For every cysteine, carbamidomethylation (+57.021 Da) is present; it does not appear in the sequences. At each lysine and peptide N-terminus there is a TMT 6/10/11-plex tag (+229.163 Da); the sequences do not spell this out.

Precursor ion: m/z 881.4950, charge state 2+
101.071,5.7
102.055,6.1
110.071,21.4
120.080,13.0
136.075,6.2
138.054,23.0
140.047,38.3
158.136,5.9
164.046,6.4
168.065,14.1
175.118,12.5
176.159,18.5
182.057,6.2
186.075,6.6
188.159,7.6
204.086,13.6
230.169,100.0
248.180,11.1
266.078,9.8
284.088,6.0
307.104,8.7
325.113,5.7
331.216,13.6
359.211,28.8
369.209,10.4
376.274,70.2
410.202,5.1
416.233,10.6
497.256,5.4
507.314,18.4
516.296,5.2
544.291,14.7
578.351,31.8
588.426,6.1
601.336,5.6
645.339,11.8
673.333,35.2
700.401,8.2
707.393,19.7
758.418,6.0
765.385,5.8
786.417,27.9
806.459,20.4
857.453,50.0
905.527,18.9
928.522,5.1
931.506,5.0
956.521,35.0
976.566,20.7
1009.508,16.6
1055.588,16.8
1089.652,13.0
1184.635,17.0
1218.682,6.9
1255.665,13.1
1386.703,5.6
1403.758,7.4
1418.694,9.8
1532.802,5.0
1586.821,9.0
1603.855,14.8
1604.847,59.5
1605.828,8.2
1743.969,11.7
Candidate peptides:
1) EGQELAVVEAMK [99%]
Monoisotopic mass: 1760.9748 Da
Share of listed intensity explained: 61%
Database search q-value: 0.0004
Organism: Nematostella vectensis
Neutral mass: 1760.975 Da
Residues whose order the peaks leave open: none
Labelled peaks: 376.274 y1, 507.314 y2, 578.351 y3, 707.393 y4, 806.459 y5, 905.527 y6, 976.566 y7, 1089.652 y8, 1218.682 y9, 1403.758 y11, 359.211 b1, 416.233 b2, 544.291 b3, 673.333 b4, 786.417 b5, 857.453 b6, 956.521 b7, 1055.588 b8, 1184.635 b9, 1255.665 b10, 1386.703 b11, 601.336 y9-NH3++, 331.216 a1, 516.296 a3, 645.339 a4, 758.418 a5, 928.522 a7, 101.071 imm. Q, 102.055 imm. E, 230.169 whole tag

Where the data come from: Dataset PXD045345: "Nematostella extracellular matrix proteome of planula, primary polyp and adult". Biological source: Nematostella vectensis. The digesting enzyme was trypsin. The peptides were measured on Q Exactive.